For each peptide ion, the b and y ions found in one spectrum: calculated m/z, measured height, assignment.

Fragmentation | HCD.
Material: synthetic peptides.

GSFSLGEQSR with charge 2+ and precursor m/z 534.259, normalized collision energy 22
145.061/3 [b2+]
175.119/3 [y1+]
262.151/5 [y2+]
292.129/5 [b3+]
345.182/3 [y6++]
379.161/12 [b4+]
388.698/2 [y7++]
390.210/7 [y3+]
462.233/28 [y8++]
492.245/11 [b5+]
505.749/1 [y9++]
519.252/15 [y4+]
549.267/2 [b6+]
576.274/100 [y5+]
678.309/1 [b7+]
689.358/24 [y6+]
776.390/28 [y7+]
806.368/1 [b8+]
893.400/1 [b9+]
923.458/3 [y8+]

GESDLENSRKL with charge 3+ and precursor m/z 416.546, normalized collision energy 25
132.102/3 [y1+]
187.071/16 [b2+]
260.197/1 [y2+]
274.103/1 [b3+]
309.190/2 [y5++]
373.711/5 [y6++]
416.298/1 [y3+]
430.253/17 [y7++]
487.767/12 [y8++]
503.330/2 [y4+]
531.283/100 [y9++]
558.768/4 [b10++]
595.804/1 [y10++]
617.373/7 [y5+]
746.416/7 [y6+]
859.500/2 [y7+]

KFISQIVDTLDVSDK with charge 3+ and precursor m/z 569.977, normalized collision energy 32
147.113/9 [y1+]
262.140/9 [y2+]
276.171/2 [b2+]
302.676/4 [b5++]
338.679/1 [y6++]
349.172/30 [y3+]
359.218/2 [b6++]
389.203/1 [y7++]
389.255/13 [b3+]
408.753/1 [b7++]
448.240/26 [y4+]
516.790/2 [b9++]
563.267/50 [y5+]
604.345/79 [b5+]
676.351/29 [y6+]
717.429/85 [b6+]
777.399/31 [y7+]
816.498/9 [b7+]
892.426/100 [y8+]
931.525/8 [b8+]
991.494/28 [y9+]
1032.572/5 [b9+]
1104.578/4 [y10+]
1260.683/1 [b11+]

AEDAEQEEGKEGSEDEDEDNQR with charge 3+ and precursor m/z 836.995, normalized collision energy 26
175.119/7 [y1+]
201.087/48 [b2+]
303.178/6 [y2+]
316.114/57 [b3+]
387.151/23 [b4+]
417.220/16 [y3+]
516.194/20 [b5+]
532.247/16 [y4+]
644.252/10 [b6+]
661.290/12 [y5+]
711.766/7 [y12++]
773.295/11 [b7+]
775.814/6 [y13++]
776.317/36 [y6+]
802.813/6 [b15++]
804.324/50 [y14++]
868.846/52 [y15++]
902.337/11 [b8+]
905.360/24 [y7+]
924.848/20 [b17++]
933.367/43 [y16++]
989.369/32 [b18++]
997.396/50 [y17++]
1020.386/31 [y8+]
1061.918/49 [y18++]
1097.436/35 [y19++]
1149.429/12 [y9+]
1154.950/100 [y20++]
1219.471/9 [y21++]
1236.461/6 [y10+]
1293.483/20 [y11+]
1422.525/14 [y12+]

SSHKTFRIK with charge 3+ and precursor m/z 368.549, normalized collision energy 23
147.113/39 [y1+]
175.071/19 [b2+]
282.187/6 [y4++]
332.711/10 [y5++]
396.758/20 [y6++]
422.725/7 [b7++]
440.225/7 [b4+]
465.288/100 [y7++]
479.267/30 [b8++]
508.804/38 [y8++]
563.366/10 [y4+]
664.414/18 [y5+]
792.509/10 [y6+]

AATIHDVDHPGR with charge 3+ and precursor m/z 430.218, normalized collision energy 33
143.081/21 [b2+]
165.100/19 [y3++]
175.119/31 [y1+]
232.140/8 [y2+]
233.630/7 [y4++]
244.129/15 [b3+]
291.143/4 [y5++]
329.193/71 [y3+]
340.677/6 [y6++]
398.191/13 [y7++]
466.252/49 [y4+]
466.720/100 [y8++]
523.262/7 [y9++]
573.786/8 [y10++]
581.279/21 [y5+]
609.299/12 [b6+]
609.305/12 [y11++]
680.347/20 [y6+]
795.374/33 [y7+]
823.394/6 [b8+]
932.433/13 [y8+]

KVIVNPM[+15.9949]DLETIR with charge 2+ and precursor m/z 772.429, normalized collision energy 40
175.119/62 [y1+]
228.171/29 [b2+]
288.203/16 [y2+]
341.255/36 [b3+]
389.251/33 [y3+]
440.323/20 [b4+]
495.750/18 [y8++]
518.293/13 [y4+]
554.366/6 [b5+]
631.377/100 [y5+]
746.404/24 [y6+]
893.440/6 [y7+]
990.492/26 [y8+]
1104.535/11 [y9+]
1203.604/9 [y10+]
1316.688/3 [y11+]

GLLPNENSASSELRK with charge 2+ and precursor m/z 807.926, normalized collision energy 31
147.113/2 [y1+]
171.113/8 [b2+]
284.197/4 [b3+]
303.214/1 [y2+]
416.298/4 [y3+]
545.341/1 [y4+]
560.783/1 [y10++]
617.805/5 [y11++]
632.373/3 [y5+]
666.331/100 [y12++]
719.405/6 [y6+]
722.873/17 [y13++]
790.442/7 [y7+]
877.474/8 [y8+]
991.517/11 [y9+]
1120.559/7 [y10+]
1234.602/6 [y11+]
1331.655/28 [y12+]

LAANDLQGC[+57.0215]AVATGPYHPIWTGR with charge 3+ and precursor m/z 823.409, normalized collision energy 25
175.119/4 [y1+]
185.128/100 [b2+]
232.140/9 [y2+]
256.166/35 [b3+]
333.188/13 [y3+]
365.206/2 [y6++]
370.208/21 [b4+]
433.735/8 [y7++]
485.235/61 [b5+]
519.267/16 [y4+]
563.793/10 [y9++]
592.304/25 [y10++]
598.320/21 [b6+]
632.352/2 [y5+]
642.828/17 [y11++]
678.346/35 [y12++]
726.378/18 [b7+]
727.881/15 [y13++]
729.404/70 [y6+]
763.399/24 [y14++]
783.400/2 [b8+]
843.414/9 [y15++]
866.463/10 [y7+]
871.925/66 [y16++]
918.939/3 [b18++]
935.954/27 [y17++]
975.481/4 [b19++]
992.497/11 [y18++]
1014.467/6 [b10+]
1050.010/4 [y19++]
1107.031/4 [y20++]
1113.536/6 [b11+]
1126.579/10 [y9+]
1142.550/2 [y21++]
1183.601/12 [y10+]
1184.573/21 [b12+]
1284.648/7 [y11+]
1355.686/10 [y12+]
1454.754/2 [y13+]

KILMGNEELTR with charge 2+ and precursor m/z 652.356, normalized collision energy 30
175.119/11 [y1+]
242.186/14 [b2+]
276.167/2 [y2+]
355.270/9 [b3+]
389.251/2 [y3+]
475.224/2 [y8++]
486.311/3 [b4+]
518.293/8 [y4+]
531.766/2 [y9++]
588.308/2 [y10++]
647.336/2 [y5+]
761.379/3 [y6+]
818.400/51 [y7+]
949.441/56 [y8+]
1062.525/100 [y9+]
1175.609/28 [y10+]

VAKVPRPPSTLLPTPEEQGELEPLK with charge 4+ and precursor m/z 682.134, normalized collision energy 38
147.113/33 [y1+]
171.113/28 [b2+]
260.197/13 [y2+]
299.208/18 [b3+]
357.250/100 [y3+]
398.276/43 [b4+]
486.292/12 [y4+]
517.311/10 [b10++]
573.853/34 [b11++]
599.376/15 [y5+]
630.395/34 [b12++]
634.822/9 [y11++]
651.430/4 [b6+]
678.922/4 [b13++]
728.419/6 [y6+]
729.446/8 [b14++]
785.440/40 [y7+]
897.480/6 [y16++]
913.499/10 [y8+]
1033.615/10 [b10+]
1146.699/24 [b11+]
1171.584/8 [y10+]
1259.783/30 [b12+]
1268.637/7 [y11+]
1457.884/2 [b14+]

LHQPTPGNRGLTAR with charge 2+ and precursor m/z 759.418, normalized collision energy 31
175.119/43 [y1+]
251.150/100 [b2+]
379.209/83 [b3+]
517.309/11 [y5+]
570.318/37 [y11++]
634.347/40 [y12++]
702.876/21 [y13++]
941.528/8 [y9+]
1139.628/34 [y11+]
1171.633/6 [b11+]
1267.687/7 [y12+]
1343.718/15 [b13+]

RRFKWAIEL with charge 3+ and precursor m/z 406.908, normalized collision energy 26
132.102/27 [y1+]
261.145/1 [y2+]
374.229/1 [y3+]
387.730/2 [b5++]
423.248/20 [b6++]
479.790/49 [b7++]
544.312/100 [b8++]
845.489/1 [b6+]